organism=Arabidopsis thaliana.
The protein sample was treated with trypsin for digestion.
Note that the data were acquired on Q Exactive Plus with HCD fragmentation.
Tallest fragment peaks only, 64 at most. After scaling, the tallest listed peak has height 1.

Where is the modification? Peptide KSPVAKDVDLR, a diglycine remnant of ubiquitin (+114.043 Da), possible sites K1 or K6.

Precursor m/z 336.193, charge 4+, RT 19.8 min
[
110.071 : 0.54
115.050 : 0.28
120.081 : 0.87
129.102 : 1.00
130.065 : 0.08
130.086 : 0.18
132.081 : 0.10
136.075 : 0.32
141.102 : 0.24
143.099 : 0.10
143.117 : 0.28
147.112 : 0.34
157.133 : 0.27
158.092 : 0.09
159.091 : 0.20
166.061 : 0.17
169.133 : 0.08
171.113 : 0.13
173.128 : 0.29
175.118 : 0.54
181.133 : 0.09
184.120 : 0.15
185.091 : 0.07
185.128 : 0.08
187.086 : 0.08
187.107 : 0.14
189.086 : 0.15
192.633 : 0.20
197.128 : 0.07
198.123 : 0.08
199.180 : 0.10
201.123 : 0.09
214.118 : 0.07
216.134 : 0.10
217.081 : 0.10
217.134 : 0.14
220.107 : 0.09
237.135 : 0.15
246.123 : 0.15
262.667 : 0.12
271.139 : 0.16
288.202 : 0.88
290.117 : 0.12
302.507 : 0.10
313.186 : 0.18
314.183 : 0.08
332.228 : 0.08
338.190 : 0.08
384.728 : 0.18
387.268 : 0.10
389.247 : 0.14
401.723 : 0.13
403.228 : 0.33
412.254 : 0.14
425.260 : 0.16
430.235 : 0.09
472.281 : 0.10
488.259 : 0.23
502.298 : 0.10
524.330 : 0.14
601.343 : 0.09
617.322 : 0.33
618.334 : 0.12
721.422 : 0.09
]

The residue carrying it is K6: KSPVAK[GG]DVDLR. Localization to K6 is in line with b2 at 216.134, b3 at 313.186 and b4 at 412.254; localization to K1 is not.

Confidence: 0.99
Interpreted peaks:
- y1-NH3, 158.09
- y1, 175.12
- b2-H2O, 198.12
- b2, 216.13
- y2, 288.20
- b3, 313.19
- y3, 403.23
- b4, 412.25
- y6++, 430.24
- y4, 502.30
- y5, 617.32